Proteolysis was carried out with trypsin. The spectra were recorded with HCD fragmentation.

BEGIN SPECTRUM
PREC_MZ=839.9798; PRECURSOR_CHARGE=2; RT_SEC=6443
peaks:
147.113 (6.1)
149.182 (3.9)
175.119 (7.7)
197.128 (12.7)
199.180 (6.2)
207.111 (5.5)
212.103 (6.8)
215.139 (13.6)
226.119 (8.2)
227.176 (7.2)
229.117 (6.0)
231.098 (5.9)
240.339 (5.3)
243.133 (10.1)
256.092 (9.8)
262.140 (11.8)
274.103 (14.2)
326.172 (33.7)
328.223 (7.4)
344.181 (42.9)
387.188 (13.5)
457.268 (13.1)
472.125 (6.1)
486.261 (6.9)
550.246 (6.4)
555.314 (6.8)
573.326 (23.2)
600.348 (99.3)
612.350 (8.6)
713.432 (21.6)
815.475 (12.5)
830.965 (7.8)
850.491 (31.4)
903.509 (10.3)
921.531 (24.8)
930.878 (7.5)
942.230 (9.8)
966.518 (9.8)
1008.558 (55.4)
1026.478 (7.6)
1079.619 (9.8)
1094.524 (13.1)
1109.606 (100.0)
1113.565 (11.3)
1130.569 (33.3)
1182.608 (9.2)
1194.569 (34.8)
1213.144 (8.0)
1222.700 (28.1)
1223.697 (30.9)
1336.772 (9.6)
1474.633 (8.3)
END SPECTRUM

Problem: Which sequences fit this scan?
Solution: LTELLTSAHIPNLTR
P(correct): 0.99

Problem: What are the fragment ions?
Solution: 175.119 y1 +R, 600.348 y5, 713.432 y6 +I, 850.491 y7 +H, 921.531 y8 +A, 1008.558 y9 +S, 1109.606 y10 +T, 555.314 y10^2, 1222.700 y11 +L, 215.139 b2 +LT, 344.181 b3 +E, 457.268 b4 +L, 966.518 b9, 1079.619 b10 +I, 486.261 y4-NH3, 903.509 y8-H2O, 197.128 b2-H2O, 326.172 b3-H2O, 830.965 prec-H2O^2, 199.180 int LL-CO, 212.103 int PN, 227.176 int LL, 231.098 int TE, 243.133 int EL, 328.223 int LLT, 1223.697 y11 iso1

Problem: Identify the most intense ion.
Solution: mz=1109.606; ion=y10; description=the last 10 residues (TSAHIPNLTR), charge 1+

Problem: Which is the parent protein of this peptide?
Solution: Adventurous gliding motility protein R (B9G79_11415, A0A1Z3N9N5, Bdellovibrio bacteriovorus), residues 199 to 213 (not unique: other genes encoding it, 1).

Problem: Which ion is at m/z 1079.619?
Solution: m/z 1079.619 is identified as b10, representing the first 10 residues (LTELLTSAHI), charge 1+.

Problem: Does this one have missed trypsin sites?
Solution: There are none.